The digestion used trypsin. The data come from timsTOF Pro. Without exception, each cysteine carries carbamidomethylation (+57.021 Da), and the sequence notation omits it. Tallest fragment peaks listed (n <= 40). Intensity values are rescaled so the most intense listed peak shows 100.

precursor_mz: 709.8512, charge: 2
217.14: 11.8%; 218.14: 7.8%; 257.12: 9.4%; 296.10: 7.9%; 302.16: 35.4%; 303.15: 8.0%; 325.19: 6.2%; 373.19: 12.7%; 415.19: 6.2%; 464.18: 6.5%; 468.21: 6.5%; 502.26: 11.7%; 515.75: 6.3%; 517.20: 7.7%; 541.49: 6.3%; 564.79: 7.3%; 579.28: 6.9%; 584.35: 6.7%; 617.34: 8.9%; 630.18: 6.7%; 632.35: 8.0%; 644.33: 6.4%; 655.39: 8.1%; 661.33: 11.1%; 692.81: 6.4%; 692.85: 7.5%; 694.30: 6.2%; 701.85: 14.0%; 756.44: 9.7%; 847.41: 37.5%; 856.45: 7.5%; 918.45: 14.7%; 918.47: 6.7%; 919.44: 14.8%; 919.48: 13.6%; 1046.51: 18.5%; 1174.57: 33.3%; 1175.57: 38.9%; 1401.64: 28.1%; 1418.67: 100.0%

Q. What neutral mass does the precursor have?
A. 1417.688 Da, where the mass equals 2 times (m/z − 1.00728).

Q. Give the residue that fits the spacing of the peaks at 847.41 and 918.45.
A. The separation is 71.04, consistent with alanine (A) at residue mass 71.04.

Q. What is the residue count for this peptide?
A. The peptide has 13 residues.

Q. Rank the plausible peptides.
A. MIGAQASEEQLNK, 99%

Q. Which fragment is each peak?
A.
| m/z | ion |
|---|---|
| 217.14 | a2 |
| 257.12 | GAQ internal |
| 302.16 | b3 |
| 373.19 | b4 |
| 579.28 | y11-NH3++ |
| 644.33 | y12++ |
| 847.41 | y7 |
| 918.45 | y8 |
| 1046.51 | y9 |
| 1174.57 | y11 |
| 1175.57 | y11 M+1 |